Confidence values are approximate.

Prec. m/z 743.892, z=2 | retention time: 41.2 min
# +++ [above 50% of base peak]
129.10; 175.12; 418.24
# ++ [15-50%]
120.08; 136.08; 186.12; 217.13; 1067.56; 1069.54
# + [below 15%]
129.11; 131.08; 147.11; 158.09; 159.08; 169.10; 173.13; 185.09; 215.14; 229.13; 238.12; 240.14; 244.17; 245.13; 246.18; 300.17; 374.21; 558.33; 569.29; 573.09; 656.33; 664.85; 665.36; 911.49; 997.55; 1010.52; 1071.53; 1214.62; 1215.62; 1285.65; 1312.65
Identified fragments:
175.12	y_1 +R
418.24	y_4 +TAA
664.85	y_13++
159.08	b_2 +AS
1069.54	b_11
1312.65	b_14 +TAA
158.09	y_1-NH3
229.13	y_2-NH3
300.17	y_3-NH3
1010.52	y_10-NH3
1067.56	y_11-NH3
1214.62	y_12-NH3
656.33	y_13-NH3++
238.12	b_3-H2O
131.08	a_2
185.09	SP internal
217.13	PF-CO internal
245.13	PF internal
569.29	PIDTAA internal
120.08	F immonium
129.11	R immonium
665.36	y_13++ isotope
1215.62	y_12-NH3 isotope
Candidate: ASPFGGARPIDTAAR (60%)

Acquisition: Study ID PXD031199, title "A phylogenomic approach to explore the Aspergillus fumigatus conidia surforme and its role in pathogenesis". The sample: material: conidial surface peptides (trypsin shaving); medium: potato dextrose agar. enzyme=trypsin. The data come from Q Exactive HF.